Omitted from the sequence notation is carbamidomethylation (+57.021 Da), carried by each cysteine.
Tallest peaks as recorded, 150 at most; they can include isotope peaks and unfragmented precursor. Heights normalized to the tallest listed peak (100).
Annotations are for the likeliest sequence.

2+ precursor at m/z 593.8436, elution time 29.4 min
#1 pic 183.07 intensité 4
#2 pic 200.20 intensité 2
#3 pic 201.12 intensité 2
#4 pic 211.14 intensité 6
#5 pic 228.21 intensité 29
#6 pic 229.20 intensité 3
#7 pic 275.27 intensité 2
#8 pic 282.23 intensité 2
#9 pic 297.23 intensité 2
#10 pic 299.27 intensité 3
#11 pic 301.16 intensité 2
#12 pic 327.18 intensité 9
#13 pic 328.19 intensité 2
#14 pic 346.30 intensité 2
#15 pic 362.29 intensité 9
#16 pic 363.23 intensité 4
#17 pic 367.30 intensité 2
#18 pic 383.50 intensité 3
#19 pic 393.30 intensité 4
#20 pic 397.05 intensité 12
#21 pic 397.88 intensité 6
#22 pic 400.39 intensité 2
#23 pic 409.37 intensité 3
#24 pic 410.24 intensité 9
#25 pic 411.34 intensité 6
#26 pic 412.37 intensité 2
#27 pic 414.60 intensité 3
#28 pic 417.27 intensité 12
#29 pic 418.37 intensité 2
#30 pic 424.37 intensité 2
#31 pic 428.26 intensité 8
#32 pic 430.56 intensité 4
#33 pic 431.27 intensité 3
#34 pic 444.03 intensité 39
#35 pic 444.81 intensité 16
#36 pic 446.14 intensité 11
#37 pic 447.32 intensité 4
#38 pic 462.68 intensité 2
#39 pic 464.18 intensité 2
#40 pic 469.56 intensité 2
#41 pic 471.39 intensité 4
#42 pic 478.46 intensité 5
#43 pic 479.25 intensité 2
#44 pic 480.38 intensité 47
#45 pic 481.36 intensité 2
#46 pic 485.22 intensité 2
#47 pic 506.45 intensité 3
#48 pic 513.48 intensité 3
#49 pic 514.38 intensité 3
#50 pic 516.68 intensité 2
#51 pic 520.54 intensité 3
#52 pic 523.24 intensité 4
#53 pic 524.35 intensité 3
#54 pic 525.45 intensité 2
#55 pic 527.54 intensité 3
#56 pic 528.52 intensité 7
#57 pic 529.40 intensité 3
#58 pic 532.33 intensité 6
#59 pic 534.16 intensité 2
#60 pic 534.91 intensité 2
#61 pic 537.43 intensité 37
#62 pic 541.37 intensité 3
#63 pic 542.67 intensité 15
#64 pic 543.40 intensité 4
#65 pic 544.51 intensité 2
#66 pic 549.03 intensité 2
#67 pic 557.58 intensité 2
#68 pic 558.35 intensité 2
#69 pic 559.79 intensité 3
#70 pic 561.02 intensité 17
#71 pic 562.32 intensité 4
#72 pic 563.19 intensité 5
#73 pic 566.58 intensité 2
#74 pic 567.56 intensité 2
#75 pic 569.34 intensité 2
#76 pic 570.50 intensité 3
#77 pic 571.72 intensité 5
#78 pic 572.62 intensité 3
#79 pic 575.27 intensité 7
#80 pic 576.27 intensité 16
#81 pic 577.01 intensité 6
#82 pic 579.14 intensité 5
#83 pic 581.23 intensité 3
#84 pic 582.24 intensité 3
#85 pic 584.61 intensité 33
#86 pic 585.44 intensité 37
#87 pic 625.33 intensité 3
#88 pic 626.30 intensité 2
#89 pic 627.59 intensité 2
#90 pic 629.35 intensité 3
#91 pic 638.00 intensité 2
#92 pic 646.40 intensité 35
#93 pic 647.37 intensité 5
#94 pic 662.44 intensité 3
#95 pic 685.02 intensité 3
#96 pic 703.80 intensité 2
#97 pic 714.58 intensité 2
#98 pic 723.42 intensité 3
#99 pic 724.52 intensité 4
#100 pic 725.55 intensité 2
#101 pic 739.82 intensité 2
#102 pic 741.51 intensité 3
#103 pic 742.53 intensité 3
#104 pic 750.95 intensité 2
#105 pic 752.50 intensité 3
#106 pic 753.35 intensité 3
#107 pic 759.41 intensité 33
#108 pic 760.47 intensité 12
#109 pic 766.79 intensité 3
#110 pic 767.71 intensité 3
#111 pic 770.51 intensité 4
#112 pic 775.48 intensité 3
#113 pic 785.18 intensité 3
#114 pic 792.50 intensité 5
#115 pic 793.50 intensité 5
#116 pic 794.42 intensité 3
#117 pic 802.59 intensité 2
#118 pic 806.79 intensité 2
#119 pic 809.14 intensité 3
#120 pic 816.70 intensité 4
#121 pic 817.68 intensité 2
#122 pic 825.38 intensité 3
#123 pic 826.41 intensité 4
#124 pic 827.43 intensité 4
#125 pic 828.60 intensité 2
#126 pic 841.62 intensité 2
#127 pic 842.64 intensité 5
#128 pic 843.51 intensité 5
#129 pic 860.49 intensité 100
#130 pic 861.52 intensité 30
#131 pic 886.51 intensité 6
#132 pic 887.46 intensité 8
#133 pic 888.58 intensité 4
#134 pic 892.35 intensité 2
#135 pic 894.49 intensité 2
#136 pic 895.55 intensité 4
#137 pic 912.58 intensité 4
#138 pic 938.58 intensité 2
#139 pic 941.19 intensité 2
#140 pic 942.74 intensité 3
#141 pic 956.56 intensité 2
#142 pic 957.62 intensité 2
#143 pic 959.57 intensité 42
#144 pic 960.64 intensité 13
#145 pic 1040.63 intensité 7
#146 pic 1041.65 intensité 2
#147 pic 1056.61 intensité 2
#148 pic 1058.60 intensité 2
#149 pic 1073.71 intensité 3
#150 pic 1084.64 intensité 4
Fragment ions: y2+ +KK at 275.27, y3+ +A at 346.30, y4+ +A at 417.27, y5+ +D at 532.33, y6+ +N at 646.40, y7+ +L at 759.41, y8+ +T at 860.49, y9+ +V at 959.57, y9++ at 480.38, y10++ +N at 537.43, b2+ +LN at 228.21, b3+ +V at 327.18, b4+ +T at 428.26, b5+ +L at 541.37, b7+ +ND at 770.51, b9+ +AA at 912.58, b10+ +K at 1040.63, y6-NH3+ at 629.35, b2-NH3+ at 211.14, b4-H2O+ at 410.24, a3+ at 299.27, parent-H2O++ at 584.61, y4+ isotope at 418.37, y6+ isotope at 647.37, y7+ isotope at 760.47, y8+ isotope at 861.52, y9+ isotope at 960.64, b10+ isotope at 1041.65
ID: LNVTLNDAAKK, 0.99
Modifications: none | Intensity explained: 49% | Neutral mass: 1185.673 Da | Order not shown by the fragments: none

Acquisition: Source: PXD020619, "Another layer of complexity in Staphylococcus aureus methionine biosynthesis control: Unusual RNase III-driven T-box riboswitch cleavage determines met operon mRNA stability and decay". Taxon: Staphylococcus aureus subsp. aureus str. Newman. Recorded for this sample: strain: Newman; material: cells; medium: chemically defined medium without methionine; treatment: methionine addition after methionine deprivation; dose: 10 mM methionine; time: 240 min after methionine addition; method: Orbitrap Elite, label-free. The enzyme used for digestion was trypsin. Fragmentation = CID. Fragment tolerance: 0.5 m/z.